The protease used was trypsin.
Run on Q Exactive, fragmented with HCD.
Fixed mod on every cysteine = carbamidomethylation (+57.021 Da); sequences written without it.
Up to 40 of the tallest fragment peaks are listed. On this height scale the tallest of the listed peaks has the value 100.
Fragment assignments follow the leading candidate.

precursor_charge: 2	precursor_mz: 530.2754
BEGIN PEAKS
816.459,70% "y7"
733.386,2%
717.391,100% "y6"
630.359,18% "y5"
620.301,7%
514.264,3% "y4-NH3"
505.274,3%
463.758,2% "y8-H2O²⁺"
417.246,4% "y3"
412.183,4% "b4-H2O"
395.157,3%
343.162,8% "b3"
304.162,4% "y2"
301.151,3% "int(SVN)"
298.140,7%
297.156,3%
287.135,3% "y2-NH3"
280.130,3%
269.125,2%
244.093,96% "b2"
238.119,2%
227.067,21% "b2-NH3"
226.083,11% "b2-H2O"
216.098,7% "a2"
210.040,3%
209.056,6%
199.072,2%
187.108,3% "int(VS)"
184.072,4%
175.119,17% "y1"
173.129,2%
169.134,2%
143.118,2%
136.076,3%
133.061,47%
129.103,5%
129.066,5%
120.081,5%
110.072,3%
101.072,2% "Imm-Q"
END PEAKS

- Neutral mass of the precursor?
  Using (m/z − 1.00728) × 2, the mass is 1058.536 Da.

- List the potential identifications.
  DQVSVNLER
Match confidence: 0.99

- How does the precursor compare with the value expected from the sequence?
  From the calculated m/z, 530.2751, an error of +0.6 ppm follows.

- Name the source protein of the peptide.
  Cell division topological specificity factor (minE, Q5X4I6), residues 58 to 66.

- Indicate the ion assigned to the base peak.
  That peak, m/z 717.391, is y6: the last 6 residues (SVNLER), charge 1+.

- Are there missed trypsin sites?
  It has none.